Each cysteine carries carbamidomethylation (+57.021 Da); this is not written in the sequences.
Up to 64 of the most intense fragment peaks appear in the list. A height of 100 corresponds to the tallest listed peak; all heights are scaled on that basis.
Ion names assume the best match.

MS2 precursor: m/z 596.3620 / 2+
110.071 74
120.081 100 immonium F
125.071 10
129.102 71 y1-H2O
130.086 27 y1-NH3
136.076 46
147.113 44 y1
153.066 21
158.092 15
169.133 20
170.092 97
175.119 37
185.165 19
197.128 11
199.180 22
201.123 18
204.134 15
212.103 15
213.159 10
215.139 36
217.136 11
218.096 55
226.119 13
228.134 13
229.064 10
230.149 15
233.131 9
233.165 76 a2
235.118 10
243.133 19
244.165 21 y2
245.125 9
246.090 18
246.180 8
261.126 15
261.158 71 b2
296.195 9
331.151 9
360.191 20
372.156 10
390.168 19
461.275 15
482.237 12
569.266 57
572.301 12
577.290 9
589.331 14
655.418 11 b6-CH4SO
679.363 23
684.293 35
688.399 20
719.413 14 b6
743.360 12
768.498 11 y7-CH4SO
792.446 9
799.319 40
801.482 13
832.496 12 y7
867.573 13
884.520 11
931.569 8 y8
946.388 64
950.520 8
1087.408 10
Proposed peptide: FIVIM(ox)VTKPK
Chance of being right: 99%
Precursor error: -0.2 ppm; Backbone bonds with an ion: 5 of 9; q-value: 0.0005

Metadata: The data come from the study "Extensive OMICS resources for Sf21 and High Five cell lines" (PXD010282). The study's record names Spodoptera frugiperda and Trichoplusia ni. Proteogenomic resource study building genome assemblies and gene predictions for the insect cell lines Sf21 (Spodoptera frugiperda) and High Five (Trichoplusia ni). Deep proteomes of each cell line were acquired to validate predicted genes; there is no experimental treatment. Recorded for this sample: strain: Sf21; material: cells; extract: tryptic peptides, high pH reversed-phase prefractionated; method: MaxQuant Andromeda peak list, HCD FTMS. Proteolysis: trypsin. The peak lists were processed by MaxQuant, which moves fragments of known charge to their 1+ m/z.